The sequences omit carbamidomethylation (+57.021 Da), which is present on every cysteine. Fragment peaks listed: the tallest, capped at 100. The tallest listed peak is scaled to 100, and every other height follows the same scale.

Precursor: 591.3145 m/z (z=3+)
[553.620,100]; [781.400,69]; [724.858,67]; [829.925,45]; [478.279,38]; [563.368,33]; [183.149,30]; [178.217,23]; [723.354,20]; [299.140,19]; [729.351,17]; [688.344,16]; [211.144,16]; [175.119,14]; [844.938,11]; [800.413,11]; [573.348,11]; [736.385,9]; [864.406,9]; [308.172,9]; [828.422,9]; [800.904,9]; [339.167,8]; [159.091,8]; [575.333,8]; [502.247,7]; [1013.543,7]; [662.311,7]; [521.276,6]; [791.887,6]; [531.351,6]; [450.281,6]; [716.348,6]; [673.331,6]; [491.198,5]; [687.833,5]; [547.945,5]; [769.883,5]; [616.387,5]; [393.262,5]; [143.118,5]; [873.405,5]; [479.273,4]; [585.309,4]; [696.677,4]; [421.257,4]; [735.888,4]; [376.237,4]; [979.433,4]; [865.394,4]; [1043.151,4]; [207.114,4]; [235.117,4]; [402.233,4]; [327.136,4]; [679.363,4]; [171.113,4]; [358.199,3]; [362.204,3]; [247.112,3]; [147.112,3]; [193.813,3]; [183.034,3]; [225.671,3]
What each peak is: 175.119 y1; 575.333 y4; 864.406 y6; 979.433 y7; 724.858 y11++; 781.400 y12++; 829.925 y13++; 553.620 y13+++; 211.144 b2; 716.348 y11-NH3++; 183.149 a2; 585.309 prec-H2O+++; 159.091 W immonium
ID: LPIANRKDCETWLR (confidence 0.99)
Modified residues: only the fixed ones; Calculated monoisotopic mass: 1770.9199 Da; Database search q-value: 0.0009; Precursor neutral mass: 1770.922 Da; Residues whose order the peaks leave open: A4-K7, C9-E10, T11-L13

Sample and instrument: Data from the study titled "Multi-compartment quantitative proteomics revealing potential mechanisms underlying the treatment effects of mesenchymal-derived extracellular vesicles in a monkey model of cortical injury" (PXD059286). Source species: Macaca mulatta. Recorded for this sample: material: depleted plasma; health: cortical injury of primary motor cortex; time: 14 days after injury (before second infusion). Cleavage enzyme: trypsin. The spectra come from Orbitrap Fusion Lumos, and fragmentation was by HCD.